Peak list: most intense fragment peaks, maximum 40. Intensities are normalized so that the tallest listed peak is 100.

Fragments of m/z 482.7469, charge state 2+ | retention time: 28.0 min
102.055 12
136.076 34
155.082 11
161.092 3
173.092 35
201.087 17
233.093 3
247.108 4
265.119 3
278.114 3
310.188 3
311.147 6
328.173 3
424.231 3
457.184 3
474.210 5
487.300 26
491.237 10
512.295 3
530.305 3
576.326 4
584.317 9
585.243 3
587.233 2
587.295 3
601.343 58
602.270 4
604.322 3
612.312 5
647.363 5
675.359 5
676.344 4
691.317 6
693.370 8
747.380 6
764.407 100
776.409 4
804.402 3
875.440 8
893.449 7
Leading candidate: AEYNGRLAA (confidence 0.99)
Formula: C41H65N13O14
Calculated monoisotopic mass: 963.4774 Da
Precursor error: +1.9 ppm
Intensity explained: 79%
Backbone bonds with an ion: 7 of 8
Protein's organism: Homo sapiens
Stretches of unproven order: G5-R6
Annotation: y7 at 764.41, y6 at 601.34, a2 at 173.09, imm Y at 136.08, y5 at 487.30, b2 at 201.09, imm E at 102.06, internal-YNGR at 491.24, y6-NH3 at 584.32, b8 at 875.44, y8 at 893.45, y7-NH3 at 747.38, b6 at 691.32, a7 at 776.41, internal-YN at 278.11, y2 at 161.09, internal-NGR at 328.17, b7 at 804.40

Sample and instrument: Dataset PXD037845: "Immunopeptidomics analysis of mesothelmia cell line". Sample source (organism): Homo sapiens. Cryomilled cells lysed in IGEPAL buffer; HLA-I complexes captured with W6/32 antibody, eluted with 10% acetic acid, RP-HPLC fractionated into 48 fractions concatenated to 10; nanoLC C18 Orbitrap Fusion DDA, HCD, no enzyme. Proteolytic digestion was not part of the sample preparation. Data were collected on Orbitrap Fusion.